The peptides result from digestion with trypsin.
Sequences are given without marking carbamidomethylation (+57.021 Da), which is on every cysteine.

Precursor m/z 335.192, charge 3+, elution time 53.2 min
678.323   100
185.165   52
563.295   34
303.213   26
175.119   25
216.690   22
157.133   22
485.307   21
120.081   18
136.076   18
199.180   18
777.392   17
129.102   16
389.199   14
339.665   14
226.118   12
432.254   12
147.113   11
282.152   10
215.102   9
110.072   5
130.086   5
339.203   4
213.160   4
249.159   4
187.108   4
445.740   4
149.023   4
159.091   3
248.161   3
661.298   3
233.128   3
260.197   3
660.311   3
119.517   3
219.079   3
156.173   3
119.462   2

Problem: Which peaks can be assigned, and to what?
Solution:
* 175.119 = y1
* 185.165 = internal LV-CO
* 187.108 = internal VD-CO
* 199.180 = a2
* 213.160 = internal LV
* 215.102 = internal VD
* 282.152 = y4 2+
* 303.213 = y2
* 339.665 = y5 2+
* 389.199 = y6 2+
* 432.254 = y3
* 445.740 = y7 2+
* 563.295 = y4
* 660.311 = y5-H2O
* 661.298 = y5-NH3
* 678.323 = y5
* 777.392 = y6

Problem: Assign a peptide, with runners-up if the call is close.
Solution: ILVDMEKR (prob. 99%)

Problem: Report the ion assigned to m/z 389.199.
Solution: You are looking at y6 2+ at m/z 389.199, which corresponds to the last 6 residues (VDMEKR), charge 2+.

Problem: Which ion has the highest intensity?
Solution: Ion: y5. m/z: 678.323. Corresponds to the last 5 residues (DMEKR), charge 1+.